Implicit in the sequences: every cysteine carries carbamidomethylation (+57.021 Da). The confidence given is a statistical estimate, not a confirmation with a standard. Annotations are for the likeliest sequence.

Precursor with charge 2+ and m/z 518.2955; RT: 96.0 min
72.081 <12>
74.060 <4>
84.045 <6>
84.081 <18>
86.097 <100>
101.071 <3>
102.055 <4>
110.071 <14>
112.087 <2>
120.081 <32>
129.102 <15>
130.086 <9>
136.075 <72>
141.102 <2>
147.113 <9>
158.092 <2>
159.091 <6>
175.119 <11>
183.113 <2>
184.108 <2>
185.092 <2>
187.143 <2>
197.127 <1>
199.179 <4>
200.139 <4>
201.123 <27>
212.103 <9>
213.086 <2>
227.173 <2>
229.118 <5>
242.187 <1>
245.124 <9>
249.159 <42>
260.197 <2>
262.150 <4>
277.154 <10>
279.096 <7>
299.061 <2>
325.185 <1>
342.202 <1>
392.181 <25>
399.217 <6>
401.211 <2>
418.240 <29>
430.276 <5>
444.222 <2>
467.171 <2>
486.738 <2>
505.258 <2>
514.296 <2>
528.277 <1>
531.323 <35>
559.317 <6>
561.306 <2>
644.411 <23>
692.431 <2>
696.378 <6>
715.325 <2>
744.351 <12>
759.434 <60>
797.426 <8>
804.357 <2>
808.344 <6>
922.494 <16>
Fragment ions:
V immonium: 72.081
L/I immonium: 86.097
R-NH3 immonium: 112.087
Y immonium: 136.075
y1-NH3: 158.092
y1: 175.119
int(IL-CO): 199.179
int(DI-CO): 201.123
int(IL): 227.173
int(DI): 229.118
y2-NH3: 245.124
a2: 249.159
y2: 262.150
b2: 277.154
int(YD): 279.096
int(DIL): 342.202
b3: 392.181
y4-NH3: 401.211
y4: 418.240
y5-NH3: 514.296
y5: 531.323
y6: 644.411
y7: 759.434
y8: 922.494
Proposed peptide: LYDILGVSR
Confidence in the match: 99%
Alternatives: none found
Monoisotopic mass: 1034.5760 Da; Error: +0.4 ppm; Matched intensity: 70%; Bonds covered: 7 of 8; Taxon: Mytilus edulis; Observed mass: 1034.576 Da

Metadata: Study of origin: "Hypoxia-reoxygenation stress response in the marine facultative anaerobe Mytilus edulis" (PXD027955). The sample was prepared from Mytilus edulis. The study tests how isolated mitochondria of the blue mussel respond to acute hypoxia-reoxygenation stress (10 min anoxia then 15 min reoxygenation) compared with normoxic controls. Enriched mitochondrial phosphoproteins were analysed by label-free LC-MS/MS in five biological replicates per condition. Conditions of this sample: material: digestive gland mitochondria; extract: phosphoprotein enrichment; treatment: hypoxia-reoxygenation (10 min anoxia, 15 min reoxygenation). Cleaved with trypsin. The instrument used was Q Exactive.